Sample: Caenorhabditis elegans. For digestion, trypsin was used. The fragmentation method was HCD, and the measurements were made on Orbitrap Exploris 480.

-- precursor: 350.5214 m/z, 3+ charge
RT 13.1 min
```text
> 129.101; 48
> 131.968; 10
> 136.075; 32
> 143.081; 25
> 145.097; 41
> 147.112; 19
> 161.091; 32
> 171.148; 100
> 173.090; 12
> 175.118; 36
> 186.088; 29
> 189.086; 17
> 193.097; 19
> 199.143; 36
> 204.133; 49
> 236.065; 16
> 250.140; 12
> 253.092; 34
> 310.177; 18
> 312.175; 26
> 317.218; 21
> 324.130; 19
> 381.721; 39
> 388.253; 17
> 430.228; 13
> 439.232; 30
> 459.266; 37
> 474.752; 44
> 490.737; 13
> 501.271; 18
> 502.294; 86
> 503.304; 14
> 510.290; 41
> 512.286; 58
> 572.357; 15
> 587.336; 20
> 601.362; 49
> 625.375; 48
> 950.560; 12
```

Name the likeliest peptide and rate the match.
1) TADHLSLHR (prob. 99%)

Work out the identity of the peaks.
* 145.097 = a2
* 173.090 = b2
* 175.118 = y1
* 312.175 = y2
* 324.130 = int ADH
* 381.721 = y6^2+
* 430.228 = y7-18^2+
* 439.232 = y7^2+
* 474.752 = y8^2+
* 512.286 = y4
* 625.375 = y5

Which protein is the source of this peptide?
EOR-1 (eor-1, G5EDU4), residues 578 to 586.

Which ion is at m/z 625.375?
At m/z 625.375 the ion is y5, which denotes the last 5 residues (LSLHR), charge 1+.

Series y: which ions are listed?
y1, y2, y4, y5, y6, y7 and y8.